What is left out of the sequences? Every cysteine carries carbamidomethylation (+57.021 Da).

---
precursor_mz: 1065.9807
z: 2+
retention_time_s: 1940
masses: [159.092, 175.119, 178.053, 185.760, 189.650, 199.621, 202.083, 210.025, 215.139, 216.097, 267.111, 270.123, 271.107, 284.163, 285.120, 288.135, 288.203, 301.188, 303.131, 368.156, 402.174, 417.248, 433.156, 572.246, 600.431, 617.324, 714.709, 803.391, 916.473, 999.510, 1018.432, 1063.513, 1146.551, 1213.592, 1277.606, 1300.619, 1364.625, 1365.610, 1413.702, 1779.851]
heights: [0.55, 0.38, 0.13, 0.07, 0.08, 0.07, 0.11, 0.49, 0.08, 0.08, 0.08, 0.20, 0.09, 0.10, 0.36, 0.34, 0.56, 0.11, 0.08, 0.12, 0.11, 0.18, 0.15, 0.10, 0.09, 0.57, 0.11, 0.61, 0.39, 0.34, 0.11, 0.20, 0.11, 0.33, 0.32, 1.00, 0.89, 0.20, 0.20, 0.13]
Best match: WTNSTISM(+15.99)MM(+15.99)LGEAEEIR [0.70] or WTNSTISMM(+15.99)M(+15.99)LGEAEEIR [0.25]
Observed mass: 2129.947 Da
Matched peaks, assuming the first: 159.09 [imm(W)]; 175.12 [y(1)]; 202.08 [int NS]; 215.14 [int TI]; 216.10 [int TN]; 270.12 [b(2)-H2O]; 285.12 [int TNS-H2O]; 288.14 [b(2)]; 288.20 [y(2)]; 303.13 [int TNS]; 402.17 [b(3)]; 417.25 [y(3)]; 572.25 [b(5)-H2O]; 617.32 [y(5)]; 803.39 [y(7)]; 916.47 [y(8)]; 999.51 [y(9)-CH4SO]; 1063.51 [y(9)]; 1364.63 [y(12)-CH4SO]

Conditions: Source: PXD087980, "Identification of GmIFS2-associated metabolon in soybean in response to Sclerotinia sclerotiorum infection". Sampled organism(s): Glycine max. Proteolytic enzyme: trypsin. The data come from Q Exactive.